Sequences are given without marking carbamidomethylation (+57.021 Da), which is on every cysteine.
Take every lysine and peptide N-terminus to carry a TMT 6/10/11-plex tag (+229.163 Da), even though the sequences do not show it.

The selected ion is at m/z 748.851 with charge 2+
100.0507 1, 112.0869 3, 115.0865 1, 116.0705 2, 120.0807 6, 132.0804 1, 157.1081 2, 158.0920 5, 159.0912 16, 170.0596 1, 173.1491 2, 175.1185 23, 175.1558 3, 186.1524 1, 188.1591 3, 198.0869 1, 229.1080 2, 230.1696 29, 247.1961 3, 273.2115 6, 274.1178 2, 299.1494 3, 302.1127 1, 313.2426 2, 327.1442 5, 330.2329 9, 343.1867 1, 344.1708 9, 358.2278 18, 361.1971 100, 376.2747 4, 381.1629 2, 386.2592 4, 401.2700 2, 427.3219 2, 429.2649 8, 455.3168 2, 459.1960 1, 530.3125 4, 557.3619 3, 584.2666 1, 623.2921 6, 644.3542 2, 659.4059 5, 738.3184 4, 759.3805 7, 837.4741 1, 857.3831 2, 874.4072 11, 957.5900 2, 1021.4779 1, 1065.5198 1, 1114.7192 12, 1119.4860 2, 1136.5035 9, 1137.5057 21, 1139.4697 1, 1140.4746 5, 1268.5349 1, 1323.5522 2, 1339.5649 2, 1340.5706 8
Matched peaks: 361.1971 is y2, 230.1696 is tag ion, 175.1185 is y1, 358.2278 is b1, 159.0912 is immonium W, 874.4072 is b6, 1136.5035 is b8, 330.2329 is a1, 344.1708 is y2-NH3, 429.2649 is b2, 759.3805 is b5, 120.0807 is immonium F, 623.2921 is y4, 158.0920 is y1-NH3, 738.3184 is y5, 530.3125 is b3, 112.0869 is immonium R-NH3, 1119.4860 is b8-NH3, 644.3542 is b4, 401.2700 is a2, 274.1178 is DW-CO internal, 857.3831 is b6-NH3, 157.1081 is y1-H2O, 302.1127 is DW internal, 343.1867 is y2-H2O, 1139.4697 is y9, 1021.4779 is b7, 459.1960 is y3-NH3
Hits:
  QATNDDFDWR, almost certain
Modified residues: only the fixed ones
Calculated mass: 1495.6895 Da
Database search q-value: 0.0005
Protein match: Uncharacterized protein (NEMVEDRAFT_v1g198667, A7RL30)
Position in protein: 3001-3010
Precursor neutral mass: 1495.687 Da
Residues the ladder does not order: none

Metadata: Sample species: Nematostella vectensis. Experimental condition: material: decellularized mesoglea (extracellular matrix). Protein digestion was performed with trypsin. Which instrument? Q Exactive.